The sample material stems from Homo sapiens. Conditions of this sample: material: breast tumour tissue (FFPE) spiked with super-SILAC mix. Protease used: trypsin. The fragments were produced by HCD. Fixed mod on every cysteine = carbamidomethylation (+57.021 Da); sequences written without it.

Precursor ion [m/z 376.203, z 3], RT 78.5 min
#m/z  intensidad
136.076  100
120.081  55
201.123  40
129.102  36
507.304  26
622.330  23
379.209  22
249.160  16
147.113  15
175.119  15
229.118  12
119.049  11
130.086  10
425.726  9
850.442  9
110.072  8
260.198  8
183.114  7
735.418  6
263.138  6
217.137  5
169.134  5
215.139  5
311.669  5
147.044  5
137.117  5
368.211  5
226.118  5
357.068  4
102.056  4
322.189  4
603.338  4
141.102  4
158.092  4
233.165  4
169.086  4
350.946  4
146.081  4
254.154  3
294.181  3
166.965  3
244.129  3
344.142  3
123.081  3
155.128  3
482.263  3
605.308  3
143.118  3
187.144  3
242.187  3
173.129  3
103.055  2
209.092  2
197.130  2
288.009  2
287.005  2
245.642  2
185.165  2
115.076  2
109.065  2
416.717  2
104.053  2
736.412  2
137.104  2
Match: YIDLDKGFR
Reliability: confident, 99%
Competing matches: none found
PTMs: none; Bond coverage: 8 of 8; From protein: Matrix remodeling-associated protein 8 (MXRA8, Q9BRK3); Protein positions: 429-437; Organism: Homo sapiens; Residues the ladder does not order: none
Labelled peaks: {"136.076": "immonium Y", "120.081": "immonium F", "201.123": "int ID-CO", "507.304": "y(4)+", "622.330": "y(5)+", "379.209": "y(3)+", "249.160": "a(2)+", "175.119": "y(1)+", "229.118": "int ID", "425.726": "y(7)++", "850.442": "y(7)+", "735.418": "y(6)+", "311.669": "y(5)++", "368.211": "y(6)++", "322.189": "y(2)+", "158.092": "y(1)-NH3+", "254.154": "y(4)++", "244.129": "int DK", "482.263": "y(8)++", "605.308": "y(5)-NH3+", "245.642": "y(4)-NH3++", "416.717": "y(7)-H2O++"}